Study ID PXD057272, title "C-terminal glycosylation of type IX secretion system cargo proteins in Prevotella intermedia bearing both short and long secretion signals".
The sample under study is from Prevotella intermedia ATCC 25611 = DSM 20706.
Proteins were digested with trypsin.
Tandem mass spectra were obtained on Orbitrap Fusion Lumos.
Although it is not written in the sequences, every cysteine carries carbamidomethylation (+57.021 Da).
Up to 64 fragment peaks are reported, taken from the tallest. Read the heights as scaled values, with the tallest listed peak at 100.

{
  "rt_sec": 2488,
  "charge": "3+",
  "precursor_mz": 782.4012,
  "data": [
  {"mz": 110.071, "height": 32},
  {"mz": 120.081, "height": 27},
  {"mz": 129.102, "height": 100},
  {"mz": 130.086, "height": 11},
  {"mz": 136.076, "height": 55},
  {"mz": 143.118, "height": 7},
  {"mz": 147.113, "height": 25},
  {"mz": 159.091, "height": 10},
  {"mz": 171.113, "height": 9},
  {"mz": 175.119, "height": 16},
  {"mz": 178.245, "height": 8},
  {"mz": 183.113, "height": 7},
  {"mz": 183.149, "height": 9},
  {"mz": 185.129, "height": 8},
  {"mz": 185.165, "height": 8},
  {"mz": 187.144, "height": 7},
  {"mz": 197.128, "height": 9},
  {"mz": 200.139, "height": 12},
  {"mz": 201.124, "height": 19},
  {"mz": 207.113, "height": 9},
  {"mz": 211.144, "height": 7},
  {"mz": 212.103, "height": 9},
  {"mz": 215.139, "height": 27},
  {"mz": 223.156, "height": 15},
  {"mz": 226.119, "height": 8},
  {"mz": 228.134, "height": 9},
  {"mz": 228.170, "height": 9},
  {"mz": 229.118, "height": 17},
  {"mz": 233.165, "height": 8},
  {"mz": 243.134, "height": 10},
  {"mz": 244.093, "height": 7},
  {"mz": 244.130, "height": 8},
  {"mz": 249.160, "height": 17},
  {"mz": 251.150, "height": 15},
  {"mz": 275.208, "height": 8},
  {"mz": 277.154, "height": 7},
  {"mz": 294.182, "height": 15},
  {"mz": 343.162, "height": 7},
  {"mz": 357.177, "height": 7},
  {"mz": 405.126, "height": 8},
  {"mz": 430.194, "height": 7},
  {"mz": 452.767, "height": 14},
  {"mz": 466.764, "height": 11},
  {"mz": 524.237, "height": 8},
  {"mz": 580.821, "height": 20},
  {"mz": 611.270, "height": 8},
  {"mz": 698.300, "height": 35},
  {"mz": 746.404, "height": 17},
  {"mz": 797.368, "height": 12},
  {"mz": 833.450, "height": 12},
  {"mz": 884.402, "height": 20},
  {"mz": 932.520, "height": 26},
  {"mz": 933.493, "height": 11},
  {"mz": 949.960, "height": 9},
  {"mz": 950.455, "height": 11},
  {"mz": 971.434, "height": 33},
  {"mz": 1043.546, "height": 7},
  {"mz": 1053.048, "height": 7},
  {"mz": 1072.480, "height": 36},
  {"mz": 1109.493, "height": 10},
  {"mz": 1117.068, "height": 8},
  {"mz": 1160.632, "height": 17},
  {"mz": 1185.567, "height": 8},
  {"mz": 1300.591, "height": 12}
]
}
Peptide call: KVKFDGTGVIDITSSVSSDDFK (prob. 99%)
PTMs: none; Chemical formula: C103H165N25O37; Error: +0.8 ppm; Share of listed intensity explained: 48%; Bond coverage: 14 of 21; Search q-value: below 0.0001; Order taken from the database: K1-V2, K3-G8
Annotation: y1 +K at 147.113 | y2 +F at 294.182 | y4 +DD at 524.237 | y5 +S at 611.270 | y6 +S at 698.300 | y7 +V at 797.368 | y8 +S at 884.402 | y9 +S at 971.434 | y10 +T at 1072.480 | y11 +I at 1185.567 | y12 +D at 1300.591 | b2 +KV at 228.170 | b8 at 833.450 | b9 +V at 932.520 | b9 2+ at 466.764 | b11 +ID at 1160.632 | b11 2+ at 580.821 | y1-H2O at 129.102 | y1-NH3 at 130.086 | y2-NH3 at 277.154 | b2-NH3 at 211.144 | internal SSDD at 405.126 | imm F at 120.081